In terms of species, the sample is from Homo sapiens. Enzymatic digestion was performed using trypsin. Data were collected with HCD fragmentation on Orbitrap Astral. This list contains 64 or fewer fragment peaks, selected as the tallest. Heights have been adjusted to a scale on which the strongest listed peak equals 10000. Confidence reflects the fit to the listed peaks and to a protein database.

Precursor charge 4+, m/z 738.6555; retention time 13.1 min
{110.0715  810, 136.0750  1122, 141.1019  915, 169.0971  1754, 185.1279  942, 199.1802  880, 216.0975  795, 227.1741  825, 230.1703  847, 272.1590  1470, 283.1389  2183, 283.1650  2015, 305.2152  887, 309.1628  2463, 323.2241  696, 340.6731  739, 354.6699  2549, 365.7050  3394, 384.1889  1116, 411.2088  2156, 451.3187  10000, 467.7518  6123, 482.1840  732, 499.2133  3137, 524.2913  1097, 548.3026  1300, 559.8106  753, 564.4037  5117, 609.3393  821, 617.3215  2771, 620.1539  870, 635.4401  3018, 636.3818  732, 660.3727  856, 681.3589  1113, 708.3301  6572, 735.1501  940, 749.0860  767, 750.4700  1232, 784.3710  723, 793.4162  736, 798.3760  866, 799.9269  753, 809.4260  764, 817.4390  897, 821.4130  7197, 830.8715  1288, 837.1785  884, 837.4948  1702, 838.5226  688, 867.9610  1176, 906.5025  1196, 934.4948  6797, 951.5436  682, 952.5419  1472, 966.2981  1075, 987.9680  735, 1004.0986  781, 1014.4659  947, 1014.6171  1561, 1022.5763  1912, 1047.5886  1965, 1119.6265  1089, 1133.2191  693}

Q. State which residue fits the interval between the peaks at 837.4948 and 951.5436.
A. It works out to 114.0488, which fits asparagine (N) (residue mass 114.0429).

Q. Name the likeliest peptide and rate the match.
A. (tmtpro)-ENC(cam)LILAVTPANTDLANSDALK(tmtpro) [firm]

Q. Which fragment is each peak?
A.
141.1019  int(PA-28)
169.0971  int(PA)
185.1279  int(LA)
199.1802  int(LI-28)
216.0975  int(NT)
227.1741  int(LI)
272.1590  int(AVT)
283.1389  int(PAN)
305.2152  intact tag
384.1889  int(TPAN)
451.3187  y1
499.2133  int(PANTD)
548.3026  b2
564.4037  y2
635.4401  y3
708.3301  b3
750.4700  y4
793.4162  a4
817.4390  y13^2
821.4130  b4
837.4948  y5
867.9610  y14^2
906.5025  a5
934.4948  b5
951.5436  y6
1022.5763  y7
1047.5886  b6

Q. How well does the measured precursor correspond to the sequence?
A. Computed m/z 738.6555, giving -0.1 ppm error.

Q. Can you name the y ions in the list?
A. y1, y2, y3, y4, y5, y6, y7, y13 and y14.

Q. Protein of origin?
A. Dynamin-3 (DNM3, Q9UQ16), residues 167 to 188.

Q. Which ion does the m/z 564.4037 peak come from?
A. Ion: y2. m/z: 564.4037. Corresponds to the last 2 residues (LK), charge 1+.